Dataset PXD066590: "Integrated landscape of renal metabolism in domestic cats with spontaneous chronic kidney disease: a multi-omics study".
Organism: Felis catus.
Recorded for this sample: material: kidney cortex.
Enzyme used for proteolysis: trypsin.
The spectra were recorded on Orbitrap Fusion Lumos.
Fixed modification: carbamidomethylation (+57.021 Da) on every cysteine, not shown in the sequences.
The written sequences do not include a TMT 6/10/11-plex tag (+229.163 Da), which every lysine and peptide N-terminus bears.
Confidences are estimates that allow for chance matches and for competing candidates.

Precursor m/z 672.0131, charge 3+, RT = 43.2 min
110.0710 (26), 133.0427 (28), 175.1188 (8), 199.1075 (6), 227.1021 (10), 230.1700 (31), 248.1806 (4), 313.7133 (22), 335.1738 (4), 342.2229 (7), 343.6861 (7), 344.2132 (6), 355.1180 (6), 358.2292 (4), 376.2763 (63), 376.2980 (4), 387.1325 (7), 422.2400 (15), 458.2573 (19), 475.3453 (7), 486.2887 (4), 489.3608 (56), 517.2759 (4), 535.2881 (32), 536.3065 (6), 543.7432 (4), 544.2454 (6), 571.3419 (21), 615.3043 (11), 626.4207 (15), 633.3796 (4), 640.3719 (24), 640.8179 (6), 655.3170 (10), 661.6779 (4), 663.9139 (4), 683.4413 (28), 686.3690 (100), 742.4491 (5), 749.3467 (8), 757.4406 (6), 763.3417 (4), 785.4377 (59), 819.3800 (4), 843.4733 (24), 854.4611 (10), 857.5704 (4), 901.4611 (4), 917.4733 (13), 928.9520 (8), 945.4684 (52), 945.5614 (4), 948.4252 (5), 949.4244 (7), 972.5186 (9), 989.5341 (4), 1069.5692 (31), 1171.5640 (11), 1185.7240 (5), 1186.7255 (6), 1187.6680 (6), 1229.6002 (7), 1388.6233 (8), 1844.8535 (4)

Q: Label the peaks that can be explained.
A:
376.28 → y1 +K
489.36 → y2 +L
626.42 → y3 +H
313.71 → y3^2+
683.44 → y4 +G
342.22 → y4^2+
843.47 → y5 +C
422.24 → y5^2+
972.52 → y6 +E
1069.57 → y7 +P
535.29 → y7^2+
1229.60 → y8 +C
615.30 → y8^2+
344.21 → b1 +N
458.26 → b2 +N
571.34 → b3 +I
686.37 → b4 +D
785.44 → b5 +V
945.47 → b6 +C
1171.56 → b8 +PE
1388.62 → b10 +CG
763.34 → b11^2+ +H
757.44 → a5
917.47 → a6
199.11 → internal PE-CO
227.10 → internal PE
355.12 → internal CGH
387.13 → internal CPE
110.07 → immonium H
133.04 → immonium C(cam)
230.17 → intact tag

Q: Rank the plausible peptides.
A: NNIDVCPECGHLK (99%)